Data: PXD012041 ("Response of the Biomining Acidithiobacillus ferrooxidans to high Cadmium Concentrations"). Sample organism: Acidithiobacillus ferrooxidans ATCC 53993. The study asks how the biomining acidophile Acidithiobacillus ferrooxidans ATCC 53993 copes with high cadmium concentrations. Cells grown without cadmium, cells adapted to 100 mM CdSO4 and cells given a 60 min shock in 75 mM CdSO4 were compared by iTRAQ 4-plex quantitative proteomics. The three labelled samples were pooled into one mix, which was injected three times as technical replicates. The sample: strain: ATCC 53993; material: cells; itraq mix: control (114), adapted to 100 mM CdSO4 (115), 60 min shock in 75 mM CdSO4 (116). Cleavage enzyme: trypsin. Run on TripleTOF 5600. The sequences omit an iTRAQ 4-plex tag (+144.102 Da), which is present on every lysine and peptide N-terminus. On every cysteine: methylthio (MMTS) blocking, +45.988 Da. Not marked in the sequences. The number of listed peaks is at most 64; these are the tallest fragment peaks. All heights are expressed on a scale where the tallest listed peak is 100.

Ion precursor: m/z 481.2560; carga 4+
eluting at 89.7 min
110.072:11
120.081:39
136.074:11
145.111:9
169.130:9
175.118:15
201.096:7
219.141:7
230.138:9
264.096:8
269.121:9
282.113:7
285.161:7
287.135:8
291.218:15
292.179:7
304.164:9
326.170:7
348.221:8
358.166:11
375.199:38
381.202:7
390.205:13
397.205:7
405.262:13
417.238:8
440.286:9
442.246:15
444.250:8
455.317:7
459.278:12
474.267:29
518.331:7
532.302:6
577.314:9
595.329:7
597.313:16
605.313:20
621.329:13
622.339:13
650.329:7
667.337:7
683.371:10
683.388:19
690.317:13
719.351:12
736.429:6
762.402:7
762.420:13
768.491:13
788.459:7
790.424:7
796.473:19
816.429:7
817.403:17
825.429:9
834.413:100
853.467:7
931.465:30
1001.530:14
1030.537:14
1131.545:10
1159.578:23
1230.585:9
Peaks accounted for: y1 +R = 175.12; y2 +E = 304.16; y3 +A = 375.20; y4 +V = 474.27; y5 +F = 621.33; b3 +GTR = 459.28; b3++ = 230.14; b4 +Y = 622.34; b6 +PD = 834.41; b7 +P = 931.47; b8 +V = 1030.54; b9 +E = 1159.58; y2-NH3 = 287.14; y3-NH3 = 358.17; b2-H2O = 285.16; b3-NH3 = 442.25; b4-NH3 = 605.31; b6-NH3 = 817.40; int(PVE) = 326.17; int(PVEA) = 397.21; imm. F = 120.08; imm. Y = 136.07
Likeliest peptide: GTRYPDPVEAAFVAER
Match probability: 99%
Alternatives: n/a
Elemental formula: C83[13C]3H132N23[15N]O26
Mass error: +6.9 ppm
Share of listed intensity explained: 52%
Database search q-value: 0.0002
Protein match: Pyridoxine 5'-phosphate synthase (pdxJ, B5EQL6)
Protein positions: 19-34
Protein's organism: Acidithiobacillus ferrooxidans
Measured neutral mass: 1920.995 Da